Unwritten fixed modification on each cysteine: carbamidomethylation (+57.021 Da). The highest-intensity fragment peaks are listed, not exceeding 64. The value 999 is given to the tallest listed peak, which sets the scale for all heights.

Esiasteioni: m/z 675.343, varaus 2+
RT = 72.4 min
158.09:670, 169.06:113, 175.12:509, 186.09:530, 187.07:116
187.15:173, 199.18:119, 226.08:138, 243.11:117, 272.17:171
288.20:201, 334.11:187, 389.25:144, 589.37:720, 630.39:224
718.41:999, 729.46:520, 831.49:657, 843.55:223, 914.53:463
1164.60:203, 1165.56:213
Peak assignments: 158.09 (a_2), 169.06 (b_2-NH3), 175.12 (y_1), 186.09 (b_2), 187.07 (GE internal), 226.08 (b_3-NH3), 243.11 (b_3), 288.20 (y_2), 334.11 (GEM[Oxidation] internal), 389.25 (y_3), 589.37 (y_5), 718.41 (y_6), 831.49 (y_7), 914.53 (y_8-CH4SO), 1164.60 (y_10)
Top candidate: NAGEM[Oxidation]IESLTLR
Assignment confidence: almost certain
Mods: oxidation on M5
Chemical formula: C55H96N16O21S
Share of listed intensity explained: 78%
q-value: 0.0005
Source protein: ATP synthase subunit gamma, mitochondrial (THAPSDRAFT_5026, B8C1R6)
Protein positions: 246-257
Precursor neutral mass: 1348.671 Da
Order not fixed by the main ion series: N1-A2, E4-M5, S8-L9

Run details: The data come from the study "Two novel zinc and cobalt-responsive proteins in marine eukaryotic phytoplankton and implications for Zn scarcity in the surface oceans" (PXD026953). Experimental condition: organism: Thalassiosira pseudonana; strain: CCMP1335; material: whole cells; treatment: cobalt added (no zinc); time: log phase; medium: EDTA-buffered trace metal seawater medium. Cleaved with trypsin. The mass spectrometer used for acquisition was Q Exactive.